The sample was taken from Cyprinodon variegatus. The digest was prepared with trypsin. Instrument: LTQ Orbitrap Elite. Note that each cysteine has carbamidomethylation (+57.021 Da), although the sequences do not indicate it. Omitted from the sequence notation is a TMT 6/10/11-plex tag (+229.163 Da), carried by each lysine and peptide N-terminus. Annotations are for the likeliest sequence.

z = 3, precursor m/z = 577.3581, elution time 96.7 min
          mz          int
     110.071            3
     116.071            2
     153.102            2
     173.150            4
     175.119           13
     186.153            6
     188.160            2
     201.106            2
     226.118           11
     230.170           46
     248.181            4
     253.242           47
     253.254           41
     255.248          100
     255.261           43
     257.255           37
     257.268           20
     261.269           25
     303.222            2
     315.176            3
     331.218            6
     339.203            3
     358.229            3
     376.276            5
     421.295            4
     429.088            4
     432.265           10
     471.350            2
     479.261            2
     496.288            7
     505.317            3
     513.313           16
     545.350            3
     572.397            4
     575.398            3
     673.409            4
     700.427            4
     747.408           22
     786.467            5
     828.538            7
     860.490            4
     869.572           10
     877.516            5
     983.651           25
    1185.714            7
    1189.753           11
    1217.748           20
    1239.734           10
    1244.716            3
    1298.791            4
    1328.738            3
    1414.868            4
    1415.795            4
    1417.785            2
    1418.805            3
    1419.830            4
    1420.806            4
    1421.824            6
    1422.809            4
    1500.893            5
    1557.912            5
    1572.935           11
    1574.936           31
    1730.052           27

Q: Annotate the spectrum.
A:
175.119: y1 +R
513.313: y4 +PQI
983.651: y6 +LK
1185.714: y8 +SD
1298.791: y9 +I
700.427: y10^2+ +T
331.218: b1 +T
432.265: b2 +T
545.350: b3 +I
747.408: b5 +SD
860.490: b6 +L
1217.748: b7 +K
496.288: y4-17
303.222: a1
1189.753: a7
1730.052: precursor
230.170: whole tag

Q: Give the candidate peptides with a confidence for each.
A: TTISDLKPQIR (prob. 99%)

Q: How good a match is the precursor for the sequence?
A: The expected m/z is 577.3574, making the error +1.2 ppm.

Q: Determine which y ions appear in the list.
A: y1, y4, y6, y8, y9 and y10.